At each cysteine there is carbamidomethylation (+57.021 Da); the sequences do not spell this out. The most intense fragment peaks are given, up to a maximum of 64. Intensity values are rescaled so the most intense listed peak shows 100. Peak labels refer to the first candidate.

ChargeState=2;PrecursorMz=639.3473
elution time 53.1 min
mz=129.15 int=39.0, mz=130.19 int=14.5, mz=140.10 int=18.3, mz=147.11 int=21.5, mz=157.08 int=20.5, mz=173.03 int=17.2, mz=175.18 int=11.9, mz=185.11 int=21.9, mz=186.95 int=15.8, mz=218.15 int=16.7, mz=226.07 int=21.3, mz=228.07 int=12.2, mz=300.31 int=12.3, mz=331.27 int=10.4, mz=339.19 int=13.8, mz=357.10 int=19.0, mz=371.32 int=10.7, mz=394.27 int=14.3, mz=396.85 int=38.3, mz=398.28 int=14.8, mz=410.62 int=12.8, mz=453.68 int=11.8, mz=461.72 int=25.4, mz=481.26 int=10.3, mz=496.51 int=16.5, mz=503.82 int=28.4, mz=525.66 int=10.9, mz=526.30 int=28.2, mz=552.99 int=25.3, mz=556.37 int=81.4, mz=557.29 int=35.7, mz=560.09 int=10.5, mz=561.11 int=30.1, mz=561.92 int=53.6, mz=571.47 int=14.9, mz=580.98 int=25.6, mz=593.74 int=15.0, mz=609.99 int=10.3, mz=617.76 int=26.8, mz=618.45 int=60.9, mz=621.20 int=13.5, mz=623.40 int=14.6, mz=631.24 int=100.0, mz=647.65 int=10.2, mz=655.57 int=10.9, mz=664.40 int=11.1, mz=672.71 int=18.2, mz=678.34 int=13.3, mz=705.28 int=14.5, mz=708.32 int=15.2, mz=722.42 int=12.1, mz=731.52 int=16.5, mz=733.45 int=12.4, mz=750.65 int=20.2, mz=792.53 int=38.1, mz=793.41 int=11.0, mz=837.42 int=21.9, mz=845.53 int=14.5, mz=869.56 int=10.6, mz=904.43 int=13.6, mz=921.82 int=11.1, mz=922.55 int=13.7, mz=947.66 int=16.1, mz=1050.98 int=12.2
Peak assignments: y1 at 147.11 | y2 at 218.15 | y3 at 331.27 | y5 at 556.37 | y7 at 792.53 | y7++ at 396.85 | y10++ at 561.11 | b1 at 157.08 | b2 at 228.07 | b3 at 357.10 | b5 at 623.40 | b6 at 722.42 | b3-H2O at 339.19 | a1 at 129.15 | p-NH3++ at 631.24 | y5 iso1 at 557.29 | y7 iso1 at 793.41
Interpretation: [+43.0058]-IAEEHVPQLAK
Confidence: moderate

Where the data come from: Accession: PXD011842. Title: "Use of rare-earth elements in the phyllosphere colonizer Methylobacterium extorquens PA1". The biological source of the sample is Methylorubrum extorquens PA1. Conditions of this sample: strain: PA1; material: bacterial cells. Proteins were cut into peptides with trypsin. Fragmentation: HCD; instrument: Orbitrap Fusion. Low-resolution MS/MS; allow 0.5 m/z on fragment masses.